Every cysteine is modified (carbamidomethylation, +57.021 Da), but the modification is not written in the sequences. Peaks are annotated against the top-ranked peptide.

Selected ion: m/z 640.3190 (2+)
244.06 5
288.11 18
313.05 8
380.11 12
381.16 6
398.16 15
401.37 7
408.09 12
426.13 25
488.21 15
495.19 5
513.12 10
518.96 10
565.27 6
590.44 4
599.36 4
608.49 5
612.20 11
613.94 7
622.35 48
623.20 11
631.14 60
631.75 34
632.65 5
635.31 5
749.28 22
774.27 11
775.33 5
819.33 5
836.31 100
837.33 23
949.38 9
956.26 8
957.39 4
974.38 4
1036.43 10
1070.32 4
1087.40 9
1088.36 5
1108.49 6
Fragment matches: y2+ = 288.11, y3+ = 401.37, y4+ = 488.21, y5+ = 635.31, y6+ = 749.28, y7+ = 836.31, y8+ = 949.38, y9+ = 1036.43, y9++ = 518.96, b2+ = 244.06, y7-NH3+ = 819.33, b3-H2O+ = 313.05, b4-H2O+ = 426.13, b5-H2O+ = 513.12, b7-H2O+ = 774.27, b9-H2O+ = 974.38, b10-H2O+ = 1087.40, p-H2O++ = 631.14, y7+ isotope = 837.33
Call: ENSISNM[Oxidation]SLLR (99%)
Formula: C51H90N16O20S
Cleavages seen: 8 of 10
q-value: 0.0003

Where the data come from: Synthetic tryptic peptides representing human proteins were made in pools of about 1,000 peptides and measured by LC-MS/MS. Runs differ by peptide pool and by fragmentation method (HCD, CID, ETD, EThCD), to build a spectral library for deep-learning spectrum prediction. The sample: run type: standard; material: synthetic tryptic peptide pool. Mass spectrometer Orbitrap Fusion ETD, fragmentation CID. Fragment masses are of low resolution, good to about 0.5 m/z. No biological sample was used; the peptides were synthesised.